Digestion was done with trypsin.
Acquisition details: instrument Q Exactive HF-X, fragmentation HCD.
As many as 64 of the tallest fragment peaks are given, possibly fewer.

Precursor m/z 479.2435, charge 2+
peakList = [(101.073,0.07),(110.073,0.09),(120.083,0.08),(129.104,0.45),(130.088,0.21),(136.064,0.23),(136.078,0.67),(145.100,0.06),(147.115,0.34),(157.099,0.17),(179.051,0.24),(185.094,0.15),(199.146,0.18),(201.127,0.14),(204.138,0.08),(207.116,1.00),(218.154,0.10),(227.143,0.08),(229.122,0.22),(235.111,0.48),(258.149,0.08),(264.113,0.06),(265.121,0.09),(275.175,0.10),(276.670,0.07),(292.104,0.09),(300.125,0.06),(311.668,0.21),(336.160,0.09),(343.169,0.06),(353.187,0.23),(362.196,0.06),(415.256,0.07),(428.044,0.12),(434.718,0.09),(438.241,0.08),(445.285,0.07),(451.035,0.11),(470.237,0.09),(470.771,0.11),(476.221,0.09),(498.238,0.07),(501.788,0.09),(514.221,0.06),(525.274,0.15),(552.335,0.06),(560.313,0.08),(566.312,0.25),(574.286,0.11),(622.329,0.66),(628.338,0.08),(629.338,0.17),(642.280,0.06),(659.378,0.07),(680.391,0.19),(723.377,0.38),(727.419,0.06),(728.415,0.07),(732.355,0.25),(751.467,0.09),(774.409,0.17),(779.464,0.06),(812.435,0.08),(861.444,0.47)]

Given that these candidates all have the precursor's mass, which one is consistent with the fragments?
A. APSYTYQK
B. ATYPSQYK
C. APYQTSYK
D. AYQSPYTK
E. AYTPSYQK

Result: E, AYTPSYQK. The matched b and y ions number 3 for A, 6 for B, 1 for C, 3 for D and 9 for E.

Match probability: 99%
Labelled peaks:
imm Q: 101.073
y1-H2O: 129.104
y1-NH3: 130.088
imm Y: 136.078
y1: 147.115
internal-PS-CO: 157.099
internal-PS: 185.094
a2: 207.116
b2: 235.111
y2-NH3: 258.149
internal-YT: 265.121
y2: 275.175
y5++: 311.668
b3: 336.160
y6-H2O++: 353.187
y6++: 362.196
y7-H2O++: 434.718
y3: 438.241
parent-H2O++: 470.237
internal-PSYQ: 476.221
y4: 525.274
y5: 622.329
y6: 723.377